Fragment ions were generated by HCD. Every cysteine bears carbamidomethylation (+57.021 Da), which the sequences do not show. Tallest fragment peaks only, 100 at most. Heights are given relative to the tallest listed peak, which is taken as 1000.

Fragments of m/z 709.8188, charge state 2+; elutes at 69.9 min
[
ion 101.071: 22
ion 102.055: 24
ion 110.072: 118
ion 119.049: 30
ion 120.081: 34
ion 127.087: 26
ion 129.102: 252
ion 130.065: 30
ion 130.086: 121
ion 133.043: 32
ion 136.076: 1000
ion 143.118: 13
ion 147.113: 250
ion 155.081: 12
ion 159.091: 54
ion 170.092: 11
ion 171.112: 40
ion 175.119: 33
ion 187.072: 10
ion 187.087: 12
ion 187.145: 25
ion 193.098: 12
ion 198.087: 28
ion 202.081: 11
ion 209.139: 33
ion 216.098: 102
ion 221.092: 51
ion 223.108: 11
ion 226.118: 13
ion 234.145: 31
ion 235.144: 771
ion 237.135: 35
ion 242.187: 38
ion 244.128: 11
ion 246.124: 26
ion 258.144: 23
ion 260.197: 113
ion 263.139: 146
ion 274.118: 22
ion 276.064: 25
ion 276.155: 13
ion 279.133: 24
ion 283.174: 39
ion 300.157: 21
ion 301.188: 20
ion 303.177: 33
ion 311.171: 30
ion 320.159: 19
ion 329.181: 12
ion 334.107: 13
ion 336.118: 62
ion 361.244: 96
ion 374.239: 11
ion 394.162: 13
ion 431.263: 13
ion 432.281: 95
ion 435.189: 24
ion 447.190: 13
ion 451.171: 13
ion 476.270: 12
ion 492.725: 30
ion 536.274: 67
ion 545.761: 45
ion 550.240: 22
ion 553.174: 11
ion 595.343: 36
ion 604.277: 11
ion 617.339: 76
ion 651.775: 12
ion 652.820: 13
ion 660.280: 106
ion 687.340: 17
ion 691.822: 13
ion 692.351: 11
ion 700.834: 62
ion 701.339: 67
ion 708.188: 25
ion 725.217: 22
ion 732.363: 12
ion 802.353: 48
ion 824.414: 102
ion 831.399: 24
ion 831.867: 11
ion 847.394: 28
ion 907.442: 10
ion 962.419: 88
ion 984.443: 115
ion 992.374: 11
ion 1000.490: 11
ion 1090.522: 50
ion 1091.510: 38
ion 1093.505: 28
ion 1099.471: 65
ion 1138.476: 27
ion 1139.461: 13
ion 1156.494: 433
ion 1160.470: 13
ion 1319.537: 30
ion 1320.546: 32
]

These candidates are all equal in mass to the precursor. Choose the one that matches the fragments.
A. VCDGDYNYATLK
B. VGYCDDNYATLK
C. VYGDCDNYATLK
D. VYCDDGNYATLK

VYGDCDNYATLK, labeled C.

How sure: 99%
Annotation:
y1-H2O	129.102
y1-NH3	130.086
C(cam) immonium	133.043
Y immonium	136.076
y1	147.113
int(YG-CO)	193.098
int(YG)	221.092
a2	235.144
y2-H2O	242.187
y2	260.197
b2	263.139
int(DC)	276.064
b3	320.159
int(YGD)	336.118
y3	361.244
y4	432.281
b4	435.189
y8^2	492.725
y9^2	550.240
int(CDNY)	553.174
y5	595.343
y11-NH3^2	651.775
y11^2	660.280
y7	824.414
y8	984.443
y9	1099.471
y10-H2O	1138.476
y10-NH3	1139.461
y10	1156.494
Probable second peptide in the scan: GGTLKDDDWGNIK, charge 2, m/z 709.85; its peaks: b3 216.098, b4 329.181, y3 374.239, y4 431.263, y5 617.339, y6 732.363, b8 802.353, y7 847.394, y8 962.419, y9 1090.522